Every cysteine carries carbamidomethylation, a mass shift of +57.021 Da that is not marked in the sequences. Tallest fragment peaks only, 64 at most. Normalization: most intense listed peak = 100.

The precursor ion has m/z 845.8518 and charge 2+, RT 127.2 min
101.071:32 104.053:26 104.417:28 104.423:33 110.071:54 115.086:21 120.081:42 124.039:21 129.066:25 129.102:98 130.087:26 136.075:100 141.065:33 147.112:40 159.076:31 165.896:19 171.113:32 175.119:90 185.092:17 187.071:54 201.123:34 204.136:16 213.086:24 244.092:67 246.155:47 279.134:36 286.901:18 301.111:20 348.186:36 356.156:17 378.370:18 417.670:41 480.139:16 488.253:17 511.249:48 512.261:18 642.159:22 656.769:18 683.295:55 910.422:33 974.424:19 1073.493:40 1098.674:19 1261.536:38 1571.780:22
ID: GEGADGMYNLGDYSNK
Conf.: very high, 99%
Chemical formula: C70H103N19O28S
Mass error: -3.0 ppm
Bonds covered: 9 of 15
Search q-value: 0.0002
Protein: ABC transporter, substrate-binding protein, family 5 (L490_3847, A0ABR4RAY3)
Taxon: Bordetella bronchiseptica
Fragment annotation: 147.112 is y1; 348.186 is y3; 511.249 is y4; 683.295 is y6; 910.422 is y8; 1073.493 is y9; 1261.536 is y11; 187.071 is b2; 244.092 is b3; 129.102 is y1-H2O; 130.087 is y1-NH3; 159.076 is a2; 301.111 is int GADG; 104.053 is imm. M; 136.075 is imm. Y

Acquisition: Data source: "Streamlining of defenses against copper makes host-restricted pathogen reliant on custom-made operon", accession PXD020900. Sample: Bordetella bronchiseptica. Digested with trypsin. What were the spectra measured on? Q Exactive.